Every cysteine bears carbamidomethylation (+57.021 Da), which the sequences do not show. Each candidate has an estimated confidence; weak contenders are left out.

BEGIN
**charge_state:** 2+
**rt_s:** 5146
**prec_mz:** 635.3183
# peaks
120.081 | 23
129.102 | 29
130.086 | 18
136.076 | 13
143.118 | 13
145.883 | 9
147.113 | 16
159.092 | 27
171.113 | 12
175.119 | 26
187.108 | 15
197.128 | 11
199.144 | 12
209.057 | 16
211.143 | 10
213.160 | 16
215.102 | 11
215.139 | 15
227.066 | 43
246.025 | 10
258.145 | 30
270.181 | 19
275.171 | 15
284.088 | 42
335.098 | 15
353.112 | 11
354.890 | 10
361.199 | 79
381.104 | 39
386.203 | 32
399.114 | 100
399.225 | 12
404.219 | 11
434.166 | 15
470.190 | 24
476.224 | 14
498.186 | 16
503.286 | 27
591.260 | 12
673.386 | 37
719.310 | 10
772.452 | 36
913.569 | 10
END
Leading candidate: EN[Ammonia-loss]GDVVGIVEQK (75%); other (25%)
Observed mass: 1268.622 Da
Fragment assignments: y1-H2O at 129.10, y1-NH3 at 130.09, int GI-CO at 143.12, y1 at 147.11, int GI at 171.11, int DV-CO at 187.11, int VV at 199.14, b2-H2O at 209.06, int IV at 213.16, int DV at 215.10, b2 at 227.07, y2-NH3 at 258.15, int VGI at 270.18, y2 at 275.17, b3 at 284.09, b4-H2O at 381.10, y3-H2O at 386.20, b4 at 399.11, int GIVE at 399.23, y3 at 404.22, a5 at 470.19, b5 at 498.19, y4 at 503.29, y6 at 673.39, y7 at 772.45

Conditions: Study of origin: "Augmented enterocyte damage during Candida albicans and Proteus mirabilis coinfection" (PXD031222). The study covers Candida albicans and Proteus mirabilis HI4320. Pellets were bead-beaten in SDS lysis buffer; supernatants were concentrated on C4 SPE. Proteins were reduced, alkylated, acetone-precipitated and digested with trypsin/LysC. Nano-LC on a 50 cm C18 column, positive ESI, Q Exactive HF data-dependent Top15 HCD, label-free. Conditions of this sample: strain: HI4320; medium: KBM cell culture medium; treatment: none (unconditioned medium); time: 5 h. Digestion of the proteins employed trypsin. The spectra were recorded on Q Exactive HF.